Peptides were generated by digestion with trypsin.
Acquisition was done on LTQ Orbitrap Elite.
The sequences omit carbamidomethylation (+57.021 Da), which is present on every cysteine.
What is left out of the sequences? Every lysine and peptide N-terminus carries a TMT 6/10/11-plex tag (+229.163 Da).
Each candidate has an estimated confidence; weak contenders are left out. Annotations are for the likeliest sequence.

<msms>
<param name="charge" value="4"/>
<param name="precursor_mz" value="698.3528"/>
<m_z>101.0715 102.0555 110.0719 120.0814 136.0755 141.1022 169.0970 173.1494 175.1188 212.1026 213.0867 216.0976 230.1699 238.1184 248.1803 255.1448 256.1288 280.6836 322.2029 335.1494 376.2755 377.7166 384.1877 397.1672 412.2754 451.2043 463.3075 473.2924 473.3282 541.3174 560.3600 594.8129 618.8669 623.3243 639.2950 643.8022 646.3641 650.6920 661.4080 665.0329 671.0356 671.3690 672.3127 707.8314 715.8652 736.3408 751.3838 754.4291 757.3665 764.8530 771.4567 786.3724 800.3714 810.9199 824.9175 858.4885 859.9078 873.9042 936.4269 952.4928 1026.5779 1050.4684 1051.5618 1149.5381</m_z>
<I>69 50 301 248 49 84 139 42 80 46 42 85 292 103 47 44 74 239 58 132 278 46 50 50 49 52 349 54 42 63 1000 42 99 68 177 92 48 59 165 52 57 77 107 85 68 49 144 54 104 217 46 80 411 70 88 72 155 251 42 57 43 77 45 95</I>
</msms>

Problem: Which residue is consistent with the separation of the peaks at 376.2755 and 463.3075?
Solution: Here the gap is 87.0320, a match for serine (S) with its residue mass of 87.0320.

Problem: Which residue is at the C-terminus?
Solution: K (lysine).

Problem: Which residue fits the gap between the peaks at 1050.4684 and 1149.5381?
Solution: Gap 99.0697: valine (V), residue mass 99.0684.

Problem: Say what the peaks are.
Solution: 376.28 [y1] | 463.31 [y2] | 560.36 [y3] | 280.68 [y3++] | 661.41 [y4] | 397.17 [b1] | 639.30 [b3] | 736.34 [b4] | 936.43 [b6] | 1050.47 [b7] | 1149.54 [b8] | 643.80 [b9++] | 672.31 [b10++] | 707.83 [b11++] | 764.85 [b13++] | 800.37 [b14++] | 873.90 [b15++] | 322.20 [y4-H2O++] | 771.46 [y5-H2O] | 858.49 [y6-H2O] | 1026.58 [y8-H2O] | 412.28 [b2-H3PO4] | 541.32 [b3-H3PO4] | 952.49 [b7-H3PO4] | 1051.56 [b8-H3PO4] | 594.81 [b9-H3PO4++] | 623.32 [b10-H3PO4++] | 715.87 [b13-H3PO4++] | 751.38 [b14-H3PO4++] | 824.92 [b15-H3PO4++] | 141.10 [internal PA-CO] | 169.10 [internal PA] | 216.10 [internal SQ] | 238.12 [internal PAS-H2O] | 256.13 [internal PAS] | 384.19 [internal PASQ] | 101.07 [Imm-Q] | 102.06 [Imm-E] | 110.07 [Imm-H] | 120.08 [Imm-F] | 230.17 [whole tag]

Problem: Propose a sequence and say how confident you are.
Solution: S(+79.97)LEPAENVHGAGGAFPASQTPSK [very strong]

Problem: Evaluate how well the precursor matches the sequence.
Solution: Against the calculated m/z of 698.3521, the error is +1.1 ppm.

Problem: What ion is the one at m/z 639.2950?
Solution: The annotation at m/z 639.2950 is b3, which stands for the first 3 residues (SLE), charge 1+.

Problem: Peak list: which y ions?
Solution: y1, y2, y3 and y4.